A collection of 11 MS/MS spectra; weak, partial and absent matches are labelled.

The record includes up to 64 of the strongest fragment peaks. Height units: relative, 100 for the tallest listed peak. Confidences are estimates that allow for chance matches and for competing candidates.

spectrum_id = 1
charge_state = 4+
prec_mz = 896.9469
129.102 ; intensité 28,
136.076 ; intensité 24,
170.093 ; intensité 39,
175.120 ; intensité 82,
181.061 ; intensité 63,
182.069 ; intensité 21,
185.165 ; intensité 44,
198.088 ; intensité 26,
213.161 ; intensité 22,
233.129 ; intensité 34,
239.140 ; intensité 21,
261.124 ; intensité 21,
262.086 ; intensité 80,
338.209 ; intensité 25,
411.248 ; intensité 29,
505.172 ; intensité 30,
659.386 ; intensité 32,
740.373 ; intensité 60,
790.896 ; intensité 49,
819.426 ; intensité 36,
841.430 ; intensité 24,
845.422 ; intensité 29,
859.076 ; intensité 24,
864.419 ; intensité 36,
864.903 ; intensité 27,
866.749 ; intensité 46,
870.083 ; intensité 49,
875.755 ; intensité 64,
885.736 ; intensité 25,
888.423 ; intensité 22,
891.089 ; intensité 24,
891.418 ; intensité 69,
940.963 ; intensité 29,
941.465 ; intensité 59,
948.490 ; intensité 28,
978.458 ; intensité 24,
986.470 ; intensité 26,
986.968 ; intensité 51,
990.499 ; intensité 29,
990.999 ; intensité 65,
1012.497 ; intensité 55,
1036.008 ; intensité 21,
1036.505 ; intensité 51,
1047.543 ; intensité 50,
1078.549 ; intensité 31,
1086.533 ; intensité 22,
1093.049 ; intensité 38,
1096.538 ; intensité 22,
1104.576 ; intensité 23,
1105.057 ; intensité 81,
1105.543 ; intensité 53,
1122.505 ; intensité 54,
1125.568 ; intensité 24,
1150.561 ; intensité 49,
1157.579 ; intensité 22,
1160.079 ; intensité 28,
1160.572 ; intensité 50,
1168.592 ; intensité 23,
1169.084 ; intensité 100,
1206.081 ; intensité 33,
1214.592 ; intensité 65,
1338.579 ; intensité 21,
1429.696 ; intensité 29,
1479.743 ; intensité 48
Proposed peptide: IVQTYHVNMAGTNPYTTITPQEIN[Deamidated]GKWDHVR
Certainty: 0.60
Peaks accounted for: {"175.120": "y1+", "411.248": "y3+", "1012.497": "y8+", "1125.568": "y9+", "1479.743": "y12+", "740.373": "y12++", "790.896": "y13++", "948.490": "y16++", "1078.549": "y18++", "213.161": "b2+", "1086.533": "b9+", "1157.579": "b10+", "1214.592": "b11+", "1429.696": "b13+", "1206.081": "y21-NH3++", "1093.049": "b20-H2O++", "185.165": "a2+", "136.076": "immonium Y"}

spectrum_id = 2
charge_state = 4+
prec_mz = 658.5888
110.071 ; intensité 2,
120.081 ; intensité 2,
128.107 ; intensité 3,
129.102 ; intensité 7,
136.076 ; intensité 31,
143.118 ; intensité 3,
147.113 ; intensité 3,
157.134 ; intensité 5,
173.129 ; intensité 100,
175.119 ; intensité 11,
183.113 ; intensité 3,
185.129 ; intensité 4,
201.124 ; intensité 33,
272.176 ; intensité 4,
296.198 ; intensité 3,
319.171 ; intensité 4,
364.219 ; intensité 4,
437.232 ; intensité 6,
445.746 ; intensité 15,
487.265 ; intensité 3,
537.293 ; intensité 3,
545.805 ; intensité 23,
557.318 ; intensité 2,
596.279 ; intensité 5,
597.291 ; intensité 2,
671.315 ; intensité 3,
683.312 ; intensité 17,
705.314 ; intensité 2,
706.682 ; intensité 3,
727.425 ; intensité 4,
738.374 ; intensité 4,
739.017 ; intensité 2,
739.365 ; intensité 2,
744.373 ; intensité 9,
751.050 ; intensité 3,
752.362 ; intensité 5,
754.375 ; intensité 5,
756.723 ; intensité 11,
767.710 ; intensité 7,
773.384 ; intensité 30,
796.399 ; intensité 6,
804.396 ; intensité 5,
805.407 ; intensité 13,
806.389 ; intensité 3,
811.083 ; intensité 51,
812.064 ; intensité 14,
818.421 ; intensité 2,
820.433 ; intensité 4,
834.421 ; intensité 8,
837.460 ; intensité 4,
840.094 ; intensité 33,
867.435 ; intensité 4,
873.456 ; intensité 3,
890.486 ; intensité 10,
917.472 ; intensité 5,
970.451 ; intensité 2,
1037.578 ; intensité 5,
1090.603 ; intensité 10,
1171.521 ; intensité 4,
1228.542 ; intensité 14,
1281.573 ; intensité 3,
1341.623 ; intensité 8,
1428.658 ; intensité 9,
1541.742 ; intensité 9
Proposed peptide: SLYGLGGSKR[Methyl]ISIGGGSC[Carbamidomethyl]AISGGYGSR
Certainty: 0.30
Other possibilities: SLYGLGGSK[Methyl]RISIGGGSC[Carbamidomethyl]AISGGYGSR 0.05
The peaks do not settle the modification site.
Peaks accounted for (best match): {"175.119": "y1+", "319.171": "y3+", "596.279": "y6+", "683.312": "y7+", "796.399": "y8+", "867.435": "y9+", "1171.521": "y12+", "1228.542": "y13+", "756.723": "y24+++", "811.083": "y25+++", "201.124": "b2+", "183.113": "b2-H2O+", "173.129": "a2+", "157.134": "int(AI-CO)", "185.129": "int(AI)", "136.076": "immonium Y"}

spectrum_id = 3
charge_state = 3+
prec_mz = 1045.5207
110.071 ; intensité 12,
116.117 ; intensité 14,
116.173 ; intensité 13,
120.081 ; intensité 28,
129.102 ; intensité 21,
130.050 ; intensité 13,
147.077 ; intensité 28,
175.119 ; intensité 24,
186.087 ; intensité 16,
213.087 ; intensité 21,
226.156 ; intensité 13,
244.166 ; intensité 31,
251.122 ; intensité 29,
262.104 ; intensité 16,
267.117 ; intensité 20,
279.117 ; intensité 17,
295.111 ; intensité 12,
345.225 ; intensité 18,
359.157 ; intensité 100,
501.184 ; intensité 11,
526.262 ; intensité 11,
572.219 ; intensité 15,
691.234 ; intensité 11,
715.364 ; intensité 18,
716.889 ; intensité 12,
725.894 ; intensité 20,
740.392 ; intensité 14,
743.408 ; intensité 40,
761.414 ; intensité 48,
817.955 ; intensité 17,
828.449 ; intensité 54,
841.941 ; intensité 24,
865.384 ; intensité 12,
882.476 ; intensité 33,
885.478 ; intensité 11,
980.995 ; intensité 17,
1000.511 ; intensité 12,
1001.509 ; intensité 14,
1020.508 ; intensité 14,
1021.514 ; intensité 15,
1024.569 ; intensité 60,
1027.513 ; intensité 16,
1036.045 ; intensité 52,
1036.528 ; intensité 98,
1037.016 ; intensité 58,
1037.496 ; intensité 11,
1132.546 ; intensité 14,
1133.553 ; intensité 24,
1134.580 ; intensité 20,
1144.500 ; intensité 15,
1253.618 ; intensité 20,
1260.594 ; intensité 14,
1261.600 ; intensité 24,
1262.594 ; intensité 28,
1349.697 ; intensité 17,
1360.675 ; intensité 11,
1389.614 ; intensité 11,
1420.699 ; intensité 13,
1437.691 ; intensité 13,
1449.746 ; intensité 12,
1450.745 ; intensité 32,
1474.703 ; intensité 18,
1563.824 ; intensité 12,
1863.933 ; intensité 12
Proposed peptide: NIHVNHIPVPVTEALEVQGPVSLN[Deamidated]GC[Carbamidomethyl]PDQ
Certainty: 0.90
Modified residues: deamidation on N24 and carbamidomethylation on C26
Cleavages seen: 12 of 28
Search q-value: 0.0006
Peaks accounted for: {"147.077": "y1+", "262.104": "y2+", "359.157": "y3+", "691.234": "y6+", "1144.500": "y11+", "715.364": "b6+", "828.449": "b7+", "1024.569": "b9+", "725.894": "b13++", "761.414": "b14++", "817.955": "b15++", "882.476": "b16++", "130.050": "y1-NH3+", "716.889": "b13-H2O++", "110.071": "immonium H"}

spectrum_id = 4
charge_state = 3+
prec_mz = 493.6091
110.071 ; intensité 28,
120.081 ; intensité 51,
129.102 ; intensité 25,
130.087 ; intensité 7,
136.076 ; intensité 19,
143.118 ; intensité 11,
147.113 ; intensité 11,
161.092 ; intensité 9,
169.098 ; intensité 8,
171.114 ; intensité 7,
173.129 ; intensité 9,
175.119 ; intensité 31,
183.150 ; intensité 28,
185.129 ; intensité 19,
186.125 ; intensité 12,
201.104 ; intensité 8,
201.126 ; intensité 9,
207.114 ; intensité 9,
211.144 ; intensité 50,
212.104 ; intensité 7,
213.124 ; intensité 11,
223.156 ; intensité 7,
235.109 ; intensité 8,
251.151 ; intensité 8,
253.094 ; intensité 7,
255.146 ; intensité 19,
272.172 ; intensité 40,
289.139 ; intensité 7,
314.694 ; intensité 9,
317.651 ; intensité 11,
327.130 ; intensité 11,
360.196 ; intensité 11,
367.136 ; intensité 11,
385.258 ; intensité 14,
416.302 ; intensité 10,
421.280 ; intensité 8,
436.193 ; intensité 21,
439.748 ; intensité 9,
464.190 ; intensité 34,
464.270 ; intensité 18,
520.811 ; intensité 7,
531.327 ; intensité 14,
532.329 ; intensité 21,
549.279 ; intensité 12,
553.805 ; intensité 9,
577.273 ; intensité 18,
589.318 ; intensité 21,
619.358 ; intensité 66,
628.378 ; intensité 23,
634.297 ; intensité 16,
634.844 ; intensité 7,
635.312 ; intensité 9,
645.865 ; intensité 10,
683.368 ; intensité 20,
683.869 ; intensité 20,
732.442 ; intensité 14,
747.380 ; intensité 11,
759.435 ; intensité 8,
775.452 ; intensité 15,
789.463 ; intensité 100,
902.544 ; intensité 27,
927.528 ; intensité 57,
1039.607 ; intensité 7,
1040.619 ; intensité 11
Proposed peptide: LPN[Deamidated]NHIGISFIPR
Certainty: 0.50
Other possibilities: LPNN[Deamidated]HIGISFIPR 0.45
The peaks do not settle the modification site.
Peaks accounted for (best match): {"175.119": "y1+", "272.172": "y2+", "385.258": "y3+", "532.329": "y4+", "619.358": "y5+", "732.442": "y6+", "789.463": "y7+", "902.544": "y8+", "1039.607": "y9+", "634.844": "y11++", "683.368": "y12++", "211.144": "b2+", "577.273": "b5+", "289.139": "b5++", "747.380": "b7+", "255.146": "y2-NH3+", "183.150": "a2+", "549.279": "a5+", "143.118": "int(IG-CO)", "171.114": "int(IG)", "207.114": "int(SF-CO)", "223.156": "int(HI-CO)", "235.109": "int(SF)", "251.151": "int(HI)", "327.130": "int(PN[Deamidated]N)", "367.136": "int(N[Deamidated]NH)", "464.190": "int(PN[Deamidated]NH)", "634.297": "int(PN[Deamidated]NHIG)", "110.071": "immonium H", "120.081": "immonium F", "683.869": "y12++ 13C"}

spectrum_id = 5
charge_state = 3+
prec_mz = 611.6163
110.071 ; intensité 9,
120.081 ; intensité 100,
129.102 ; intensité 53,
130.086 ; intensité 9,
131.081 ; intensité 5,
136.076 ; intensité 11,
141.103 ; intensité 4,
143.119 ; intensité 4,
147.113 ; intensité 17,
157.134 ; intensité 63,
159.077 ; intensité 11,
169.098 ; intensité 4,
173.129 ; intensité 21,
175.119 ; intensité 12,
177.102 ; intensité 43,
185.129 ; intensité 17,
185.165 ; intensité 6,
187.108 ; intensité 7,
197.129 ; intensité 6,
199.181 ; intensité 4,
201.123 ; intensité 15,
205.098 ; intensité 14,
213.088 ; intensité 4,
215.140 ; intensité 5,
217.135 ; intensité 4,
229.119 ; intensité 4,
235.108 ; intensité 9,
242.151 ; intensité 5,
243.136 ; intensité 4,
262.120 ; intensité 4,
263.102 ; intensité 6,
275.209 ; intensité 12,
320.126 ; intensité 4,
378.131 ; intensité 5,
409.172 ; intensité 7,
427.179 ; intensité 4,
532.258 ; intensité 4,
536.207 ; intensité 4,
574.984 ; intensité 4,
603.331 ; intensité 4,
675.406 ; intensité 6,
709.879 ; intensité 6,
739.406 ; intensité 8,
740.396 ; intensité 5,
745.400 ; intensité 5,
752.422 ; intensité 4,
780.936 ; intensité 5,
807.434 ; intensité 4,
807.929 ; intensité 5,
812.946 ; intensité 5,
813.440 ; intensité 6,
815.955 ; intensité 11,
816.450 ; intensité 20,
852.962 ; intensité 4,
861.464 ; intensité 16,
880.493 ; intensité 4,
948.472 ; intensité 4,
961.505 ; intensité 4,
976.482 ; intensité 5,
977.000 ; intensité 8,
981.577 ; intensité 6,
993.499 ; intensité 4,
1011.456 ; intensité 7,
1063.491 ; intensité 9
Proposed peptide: GFGFVDFN[Deamidated]SEEDAKAAK
Certainty: 0.60
Peaks accounted for: {"147.113": "y1+", "948.472": "y9+", "1063.491": "y10+", "532.258": "y10++", "205.098": "b2+", "262.120": "b3+", "129.102": "y1-H2O+", "130.086": "y1-NH3+", "201.123": "y2-NH3+", "177.102": "a2+", "378.131": "int(DFN[Deamidated])", "120.081": "immonium F"}

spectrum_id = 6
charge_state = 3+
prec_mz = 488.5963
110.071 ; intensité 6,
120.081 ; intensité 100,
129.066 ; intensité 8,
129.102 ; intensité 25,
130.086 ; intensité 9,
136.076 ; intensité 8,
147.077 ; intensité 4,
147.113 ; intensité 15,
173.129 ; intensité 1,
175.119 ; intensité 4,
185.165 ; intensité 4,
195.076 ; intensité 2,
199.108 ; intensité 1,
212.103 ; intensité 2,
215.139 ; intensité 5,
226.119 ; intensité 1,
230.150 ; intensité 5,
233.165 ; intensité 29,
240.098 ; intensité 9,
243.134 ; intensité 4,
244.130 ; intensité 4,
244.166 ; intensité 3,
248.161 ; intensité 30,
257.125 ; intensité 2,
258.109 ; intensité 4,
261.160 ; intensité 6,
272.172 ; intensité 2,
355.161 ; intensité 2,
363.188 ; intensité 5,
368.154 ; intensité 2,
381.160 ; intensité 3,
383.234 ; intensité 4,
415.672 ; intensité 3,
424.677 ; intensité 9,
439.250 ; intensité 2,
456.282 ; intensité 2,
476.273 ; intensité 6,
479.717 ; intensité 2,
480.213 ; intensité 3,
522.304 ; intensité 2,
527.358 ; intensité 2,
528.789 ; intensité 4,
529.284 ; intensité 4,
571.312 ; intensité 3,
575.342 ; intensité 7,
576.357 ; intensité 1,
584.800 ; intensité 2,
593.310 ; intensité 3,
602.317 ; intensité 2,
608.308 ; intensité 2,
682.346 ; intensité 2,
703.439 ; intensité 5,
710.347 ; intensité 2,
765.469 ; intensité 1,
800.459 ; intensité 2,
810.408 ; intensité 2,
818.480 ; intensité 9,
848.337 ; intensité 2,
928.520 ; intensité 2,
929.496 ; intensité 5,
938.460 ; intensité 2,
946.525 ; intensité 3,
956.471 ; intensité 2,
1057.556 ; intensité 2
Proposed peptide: FLEQQN[Deamidated]KVLDTK
Certainty: 0.90
Other possibilities: FLEQQ[Deamidated]NKVLDTK 0.10
The peaks do not settle the modification site.
Modified residues: deamidation on N6
Cleavages seen: 8 of 11
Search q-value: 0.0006
Peaks accounted for (best match): {"147.113": "y1+", "248.161": "y2+", "363.188": "y3+", "476.273": "y4+", "575.342": "y5+", "703.439": "y6+", "946.525": "y8+", "602.317": "y10++", "261.160": "b2+", "129.102": "y1-H2O+", "130.086": "y1-NH3+", "230.150": "y2-H2O+", "800.459": "y7-H2O+", "928.520": "y8-H2O+", "929.496": "y8-NH3+", "1057.556": "y9-NH3+", "528.789": "y9-H2O++", "529.284": "y9-NH3++", "593.310": "y10-H2O++", "233.165": "a2+", "215.139": "int(LE-CO)", "240.098": "int(EQ-H2O)", "243.134": "int(LE)", "244.130": "int(N[Deamidated]K)", "257.125": "int(QQ)", "258.109": "int(EQ)", "456.282": "int(N[Deamidated]KVL)", "120.081": "immonium F"}

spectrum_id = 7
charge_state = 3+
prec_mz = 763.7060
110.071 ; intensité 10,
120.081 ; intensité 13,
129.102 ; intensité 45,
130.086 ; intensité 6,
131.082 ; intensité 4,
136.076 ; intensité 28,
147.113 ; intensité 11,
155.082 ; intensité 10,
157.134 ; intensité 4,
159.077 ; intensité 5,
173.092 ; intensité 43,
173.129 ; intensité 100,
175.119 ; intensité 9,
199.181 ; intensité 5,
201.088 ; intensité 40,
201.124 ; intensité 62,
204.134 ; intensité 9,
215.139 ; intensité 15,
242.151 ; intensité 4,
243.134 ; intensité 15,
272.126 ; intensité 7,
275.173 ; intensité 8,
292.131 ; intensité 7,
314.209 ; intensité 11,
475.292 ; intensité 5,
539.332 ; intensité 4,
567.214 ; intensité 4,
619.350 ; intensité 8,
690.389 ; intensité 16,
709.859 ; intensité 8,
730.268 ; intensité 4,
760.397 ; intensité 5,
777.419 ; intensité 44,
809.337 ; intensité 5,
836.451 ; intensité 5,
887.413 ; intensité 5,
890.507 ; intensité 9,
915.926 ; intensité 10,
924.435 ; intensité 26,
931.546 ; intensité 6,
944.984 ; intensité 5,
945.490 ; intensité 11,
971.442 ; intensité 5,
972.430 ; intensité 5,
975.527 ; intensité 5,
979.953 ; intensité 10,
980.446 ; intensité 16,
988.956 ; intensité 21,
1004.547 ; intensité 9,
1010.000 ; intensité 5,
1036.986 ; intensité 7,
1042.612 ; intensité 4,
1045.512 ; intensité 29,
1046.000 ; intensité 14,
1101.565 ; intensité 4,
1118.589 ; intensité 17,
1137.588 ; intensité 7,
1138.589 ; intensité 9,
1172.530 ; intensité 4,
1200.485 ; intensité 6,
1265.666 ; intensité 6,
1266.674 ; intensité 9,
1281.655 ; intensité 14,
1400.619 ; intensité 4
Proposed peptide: AEAESMYQ[Deamidated]IKYEELQSLAGK
Certainty: 0.55
Other possibilities: AEAESMYQIKYEELQ[Deamidated]SLAGK 0.15; AEAESMYQIKYEELQSLAGK at M+1 0.10
Peaks accounted for (best match): {"147.113": "y1+", "204.134": "y2+", "275.173": "y3+", "475.292": "y5+", "1137.588": "y10+", "1265.666": "y11+", "944.984": "y16++", "201.088": "b2+", "272.126": "b3+", "129.102": "y1-H2O+", "130.086": "y1-NH3+", "173.092": "a2+", "242.151": "int(LAG)", "136.076": "immonium Y", "945.490": "y16++ 13C", "1138.589": "y10+ 13C", "1266.674": "y11+ 13C"}

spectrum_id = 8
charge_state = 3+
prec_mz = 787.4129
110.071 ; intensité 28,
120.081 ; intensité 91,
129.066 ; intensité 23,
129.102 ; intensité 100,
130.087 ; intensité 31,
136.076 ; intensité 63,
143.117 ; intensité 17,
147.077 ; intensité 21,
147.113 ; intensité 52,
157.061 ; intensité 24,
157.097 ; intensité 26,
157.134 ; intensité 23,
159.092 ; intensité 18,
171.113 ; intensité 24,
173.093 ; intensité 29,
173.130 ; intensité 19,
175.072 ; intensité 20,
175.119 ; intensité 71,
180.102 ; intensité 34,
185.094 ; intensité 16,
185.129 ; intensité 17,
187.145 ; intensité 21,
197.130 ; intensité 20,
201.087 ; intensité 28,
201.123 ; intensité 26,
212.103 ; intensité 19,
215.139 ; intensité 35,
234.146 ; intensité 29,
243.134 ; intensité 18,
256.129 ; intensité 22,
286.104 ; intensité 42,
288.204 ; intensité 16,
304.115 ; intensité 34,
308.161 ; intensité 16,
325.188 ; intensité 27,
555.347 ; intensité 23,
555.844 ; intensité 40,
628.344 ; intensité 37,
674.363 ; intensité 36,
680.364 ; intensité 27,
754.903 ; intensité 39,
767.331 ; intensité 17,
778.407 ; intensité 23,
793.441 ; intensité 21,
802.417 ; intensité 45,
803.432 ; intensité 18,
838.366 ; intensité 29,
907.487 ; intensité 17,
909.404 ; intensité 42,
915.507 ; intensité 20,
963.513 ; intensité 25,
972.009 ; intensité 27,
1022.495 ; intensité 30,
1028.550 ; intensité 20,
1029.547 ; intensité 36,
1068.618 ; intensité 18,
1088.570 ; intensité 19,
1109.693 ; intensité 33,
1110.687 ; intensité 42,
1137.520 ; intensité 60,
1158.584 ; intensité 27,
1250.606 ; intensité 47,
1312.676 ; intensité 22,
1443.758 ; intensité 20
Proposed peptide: SSEIEELKATIENLQENQKR at M+1
Certainty: 0.99
Modified residues: none
Cleavages seen: 11 of 19
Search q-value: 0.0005
Peaks accounted for: {"175.119": "y1+", "674.363": "y5+", "802.417": "y6+", "915.507": "y7+", "1029.547": "y8+", "1158.584": "y9+", "1443.758": "y12+", "907.487": "y15++", "972.009": "y16++", "1028.550": "y17++", "175.072": "b2+", "304.115": "b3+", "963.513": "y16-NH3++", "157.061": "b2-H2O+", "286.104": "b3-H2O+", "1312.676": "b12-H2O+", "147.077": "a2+"}

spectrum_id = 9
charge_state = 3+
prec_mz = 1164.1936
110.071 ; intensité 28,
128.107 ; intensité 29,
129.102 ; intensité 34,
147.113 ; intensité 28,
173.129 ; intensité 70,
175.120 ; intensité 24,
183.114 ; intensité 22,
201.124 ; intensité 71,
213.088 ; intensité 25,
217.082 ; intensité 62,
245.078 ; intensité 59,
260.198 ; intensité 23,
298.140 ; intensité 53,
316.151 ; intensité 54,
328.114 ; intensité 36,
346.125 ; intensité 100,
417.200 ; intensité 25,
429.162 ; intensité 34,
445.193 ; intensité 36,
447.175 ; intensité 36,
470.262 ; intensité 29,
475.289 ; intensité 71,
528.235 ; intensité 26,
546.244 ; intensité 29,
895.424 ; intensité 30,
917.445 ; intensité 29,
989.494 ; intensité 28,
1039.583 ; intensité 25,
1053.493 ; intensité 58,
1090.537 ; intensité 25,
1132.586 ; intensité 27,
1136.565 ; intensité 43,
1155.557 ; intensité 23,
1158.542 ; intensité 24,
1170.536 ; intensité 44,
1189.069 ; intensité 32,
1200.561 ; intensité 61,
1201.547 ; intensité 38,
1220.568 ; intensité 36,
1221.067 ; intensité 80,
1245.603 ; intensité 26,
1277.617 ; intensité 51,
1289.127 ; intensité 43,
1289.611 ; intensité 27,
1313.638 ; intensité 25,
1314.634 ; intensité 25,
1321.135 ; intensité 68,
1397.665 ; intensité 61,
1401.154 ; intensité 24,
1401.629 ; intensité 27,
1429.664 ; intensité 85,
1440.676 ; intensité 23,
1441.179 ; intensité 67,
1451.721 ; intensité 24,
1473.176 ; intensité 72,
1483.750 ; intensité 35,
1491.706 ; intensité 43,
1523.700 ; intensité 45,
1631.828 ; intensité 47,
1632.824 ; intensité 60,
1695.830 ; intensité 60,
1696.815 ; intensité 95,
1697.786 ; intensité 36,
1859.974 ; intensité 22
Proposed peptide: VTDETSGC[Carbamidomethyl]SLTC[Carbamidomethyl]AQ[Deamidated]FHPDGLIFGTGTM[Oxidation]DSQIK
Certainty: 0.45
Peaks accounted for: {"147.113": "y1+", "260.198": "y2+", "475.289": "y4+", "895.424": "y8+", "1053.493": "y10+", "1200.561": "y11+", "1313.638": "y12+", "1483.750": "y14+", "1695.830": "y16+", "1090.537": "y20++", "1170.536": "y21++", "1221.067": "y22++", "1277.617": "y23++", "1321.135": "y24++", "1401.154": "y25++", "1429.664": "y26++", "1473.176": "y27++", "1523.700": "y28++", "201.124": "b2+", "316.151": "b3+", "445.193": "b4+", "546.244": "b5+", "129.102": "y1-H2O+", "989.494": "y10-CH4SO+", "1136.565": "y11-CH4SO+", "1631.828": "y16-CH4SO+", "1189.069": "y22-CH4SO++", "1245.603": "y23-CH4SO++", "1289.127": "y24-CH4SO++", "183.114": "b2-H2O+", "298.140": "b3-H2O+", "528.235": "b5-H2O+", "173.129": "a2+", "417.200": "a4+", "213.088": "int(PD)", "217.082": "int(TD)", "245.078": "int(DE)", "328.114": "int(TDE-H2O)", "346.125": "int(TDE)", "447.175": "int(TDET)", "110.071": "immonium H", "1314.634": "y12+ 13C", "1632.824": "y16-CH4SO+ 13C"}

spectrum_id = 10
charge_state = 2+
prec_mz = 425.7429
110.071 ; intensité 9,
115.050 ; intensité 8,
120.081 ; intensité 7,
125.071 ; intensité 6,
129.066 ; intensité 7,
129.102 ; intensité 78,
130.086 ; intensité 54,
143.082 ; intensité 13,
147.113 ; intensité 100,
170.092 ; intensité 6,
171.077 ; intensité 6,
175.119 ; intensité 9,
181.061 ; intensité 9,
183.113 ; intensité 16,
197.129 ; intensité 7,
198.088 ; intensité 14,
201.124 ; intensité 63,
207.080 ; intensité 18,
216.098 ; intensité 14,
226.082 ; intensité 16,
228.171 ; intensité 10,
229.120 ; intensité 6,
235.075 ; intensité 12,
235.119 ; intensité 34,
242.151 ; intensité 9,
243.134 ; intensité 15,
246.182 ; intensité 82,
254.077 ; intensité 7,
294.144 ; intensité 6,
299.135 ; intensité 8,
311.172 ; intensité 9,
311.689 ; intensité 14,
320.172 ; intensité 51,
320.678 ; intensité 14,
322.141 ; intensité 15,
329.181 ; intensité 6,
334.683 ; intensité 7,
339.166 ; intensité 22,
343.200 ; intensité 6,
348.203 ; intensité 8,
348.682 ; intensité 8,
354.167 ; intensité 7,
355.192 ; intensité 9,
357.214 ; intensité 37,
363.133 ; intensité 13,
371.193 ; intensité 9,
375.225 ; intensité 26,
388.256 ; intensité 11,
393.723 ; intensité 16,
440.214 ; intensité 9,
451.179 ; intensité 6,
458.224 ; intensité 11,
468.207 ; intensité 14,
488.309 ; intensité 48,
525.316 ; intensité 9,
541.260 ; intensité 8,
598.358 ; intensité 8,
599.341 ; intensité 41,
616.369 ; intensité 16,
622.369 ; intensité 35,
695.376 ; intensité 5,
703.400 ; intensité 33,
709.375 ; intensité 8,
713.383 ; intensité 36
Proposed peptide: [Acetyl]-SVPHLQK
Certainty: 0.75
Peaks accounted for: {"147.113": "y1+", "388.256": "y3+", "525.316": "y4+", "622.369": "y5+", "311.689": "y5++", "229.120": "b2+", "129.102": "y1-H2O+", "130.086": "y1-NH3+", "201.124": "a2+", "348.203": "int(PHL)", "110.071": "immonium H"}

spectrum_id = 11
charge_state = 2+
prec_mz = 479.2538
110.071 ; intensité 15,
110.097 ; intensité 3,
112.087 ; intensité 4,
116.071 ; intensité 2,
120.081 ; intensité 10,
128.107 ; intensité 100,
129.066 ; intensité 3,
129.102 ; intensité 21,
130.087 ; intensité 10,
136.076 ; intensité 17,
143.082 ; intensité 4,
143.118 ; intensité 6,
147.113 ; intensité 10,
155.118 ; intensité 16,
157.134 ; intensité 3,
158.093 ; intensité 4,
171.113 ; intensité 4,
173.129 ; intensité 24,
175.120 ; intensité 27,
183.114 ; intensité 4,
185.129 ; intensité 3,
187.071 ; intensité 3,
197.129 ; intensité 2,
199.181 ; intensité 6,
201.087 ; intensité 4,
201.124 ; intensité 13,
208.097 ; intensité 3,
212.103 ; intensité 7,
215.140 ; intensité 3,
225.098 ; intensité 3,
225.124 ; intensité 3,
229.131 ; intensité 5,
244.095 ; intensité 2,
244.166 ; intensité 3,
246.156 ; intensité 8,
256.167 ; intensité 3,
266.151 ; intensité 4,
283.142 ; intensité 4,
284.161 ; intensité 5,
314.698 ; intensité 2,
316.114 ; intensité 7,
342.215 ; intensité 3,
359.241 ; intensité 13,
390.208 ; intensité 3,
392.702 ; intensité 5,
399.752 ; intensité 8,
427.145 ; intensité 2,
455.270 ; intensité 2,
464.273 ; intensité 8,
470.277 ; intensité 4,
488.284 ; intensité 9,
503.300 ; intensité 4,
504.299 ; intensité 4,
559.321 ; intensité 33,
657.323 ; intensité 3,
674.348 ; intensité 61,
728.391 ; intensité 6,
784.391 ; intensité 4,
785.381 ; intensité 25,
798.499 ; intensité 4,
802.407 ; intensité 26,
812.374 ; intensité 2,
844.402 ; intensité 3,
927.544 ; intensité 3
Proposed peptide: [Acetyl]-LQDAEIAR
Certainty: 0.90
Modified residues: acetylation on the N-terminus
Cleavages seen: 7 of 7
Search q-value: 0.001
Peaks accounted for: {"175.120": "y1+", "246.156": "y2+", "359.241": "y3+", "488.284": "y4+", "559.321": "y5+", "674.348": "y6+", "802.407": "y7+", "284.161": "b2+", "158.093": "y1-NH3+", "229.131": "y2-NH3+", "342.215": "y3-NH3+", "470.277": "y4-H2O+", "657.323": "y6-NH3+", "784.391": "y7-H2O+", "785.381": "y7-NH3+", "392.702": "y7-H2O++", "266.151": "b2-H2O+", "128.107": "a1+", "256.167": "a2+", "157.134": "int(IA-CO)", "185.129": "int(IA)", "187.071": "int(DA)", "201.087": "int(AE)", "244.095": "int(QD)", "316.114": "int(DAE)", "112.087": "immonium R-NH3"}

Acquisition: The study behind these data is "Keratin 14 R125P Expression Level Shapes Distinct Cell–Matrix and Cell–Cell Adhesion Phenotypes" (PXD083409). The biological material was derived from Homo sapiens. The study asks how the expression level of the dominant keratin 14 R125P mutation, which causes epidermolysis bullosa simplex, reshapes the adhesome and matrisome. Integrin adhesion complexes were isolated from isogenic human keratinocyte lines expressing defined ratios of wild-type and mutant K14 and quantified by label-free spectral-count proteomics. Sample conditions: material: integrin adhesion complexes from keratinocytes; time: 72 h culture; extract: DTBP-crosslinked integrin adhesion complex isolation, in-gel trypsin digestion. Enzymatic digestion was performed using trypsin. MS instrument: Q Exactive HF.